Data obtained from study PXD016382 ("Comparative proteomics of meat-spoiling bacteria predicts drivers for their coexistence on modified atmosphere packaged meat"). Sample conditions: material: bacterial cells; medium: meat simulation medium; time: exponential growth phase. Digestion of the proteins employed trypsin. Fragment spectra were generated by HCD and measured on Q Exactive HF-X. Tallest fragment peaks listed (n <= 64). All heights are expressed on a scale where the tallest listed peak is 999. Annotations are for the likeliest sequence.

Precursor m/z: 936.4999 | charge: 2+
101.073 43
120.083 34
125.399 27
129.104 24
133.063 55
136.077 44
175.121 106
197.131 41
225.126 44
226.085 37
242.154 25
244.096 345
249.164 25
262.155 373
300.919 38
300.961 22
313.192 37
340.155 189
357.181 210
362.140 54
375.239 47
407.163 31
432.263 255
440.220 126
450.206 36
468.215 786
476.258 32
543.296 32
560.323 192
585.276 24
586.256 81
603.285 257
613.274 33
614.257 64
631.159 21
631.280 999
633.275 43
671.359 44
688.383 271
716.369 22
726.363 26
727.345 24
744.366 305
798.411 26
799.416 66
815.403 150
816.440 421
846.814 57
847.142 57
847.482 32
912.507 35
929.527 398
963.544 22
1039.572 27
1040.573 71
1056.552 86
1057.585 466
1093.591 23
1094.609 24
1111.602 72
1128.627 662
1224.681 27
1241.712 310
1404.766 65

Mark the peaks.
175.121 is y1 +R, 262.155 is y2 +S, 375.239 is y3 +I, 432.263 is y4 +G, 560.323 is y5 +Q, 688.383 is y6 +Q, 816.440 is y7 +Q, 929.527 is y8 +L, 1057.585 is y9 +Q, 1128.627 is y10 +A, 1241.712 is y11 +L, 1404.766 is y12 +Y, 225.126 is b2 +[-17.0265]-QI, 340.155 is b3 +D, 468.215 is b4 +Q, 631.280 is b5 +Y, 744.366 is b6 +L, 815.403 is b7 +A, 1056.552 is b9 +QL, 543.296 is y5-NH3, 671.359 is y6-NH3, 799.416 is y7-NH3, 912.507 is y8-NH3, 1039.572 is y9-H2O, 1111.602 is y10-NH3, 1224.681 is y11-NH3, 450.206 is b4-H2O, 613.274 is b5-H2O, 614.257 is b5-NH3, 727.345 is b6-NH3, 197.131 is a2, 440.220 is a4, 603.285 is a5, 716.369 is a6, 242.154 is int. QL, 244.096 is int. DQ, 313.192 is int. LAQ, 357.181 is int. IDQ, 407.163 is int. DQY, 476.258 is int. QYLA, 101.073 is Q immonium, 136.077 is Y immonium

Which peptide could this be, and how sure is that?
[-17.0265]-QIDQYLAQLQQQGISR, 0.99